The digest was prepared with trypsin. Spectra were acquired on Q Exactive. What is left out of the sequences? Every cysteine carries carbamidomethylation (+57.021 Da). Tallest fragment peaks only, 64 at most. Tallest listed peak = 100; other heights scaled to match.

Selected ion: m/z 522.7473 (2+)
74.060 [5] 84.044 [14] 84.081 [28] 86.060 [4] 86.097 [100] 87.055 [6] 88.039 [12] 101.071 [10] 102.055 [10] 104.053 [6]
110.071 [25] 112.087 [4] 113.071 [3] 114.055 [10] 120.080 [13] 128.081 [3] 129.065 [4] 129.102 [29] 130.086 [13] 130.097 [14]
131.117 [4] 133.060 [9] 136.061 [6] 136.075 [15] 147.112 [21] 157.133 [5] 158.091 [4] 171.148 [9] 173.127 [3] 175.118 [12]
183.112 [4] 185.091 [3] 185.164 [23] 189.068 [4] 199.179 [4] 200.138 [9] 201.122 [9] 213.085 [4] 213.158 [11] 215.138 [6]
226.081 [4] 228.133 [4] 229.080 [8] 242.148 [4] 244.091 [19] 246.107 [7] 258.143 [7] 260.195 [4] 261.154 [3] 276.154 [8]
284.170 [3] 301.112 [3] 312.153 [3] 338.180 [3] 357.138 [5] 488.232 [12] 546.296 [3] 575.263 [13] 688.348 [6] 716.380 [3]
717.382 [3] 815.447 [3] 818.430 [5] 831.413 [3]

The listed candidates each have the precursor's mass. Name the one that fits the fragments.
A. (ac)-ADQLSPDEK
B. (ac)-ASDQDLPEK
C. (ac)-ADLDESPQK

A
The counts of b and y ions that match are 8 for A, 3 for B and 3 for C.

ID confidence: near certain
Fragment ions: 84.044 E-H2O immonium; 84.081 K-NH3 immonium; 86.060 a1+; 86.097 L/I immonium; 88.039 D immonium; 101.071 Q immonium; 102.055 E immonium; 114.055 b1+; 129.102 y1-H2O+; 130.086 y1-NH3+; 147.112 y1+; 229.080 b2+; 258.143 y2-H2O+; 276.154 y2+; 357.138 b3+; 488.232 y4+; 575.263 y5+; 688.348 y6+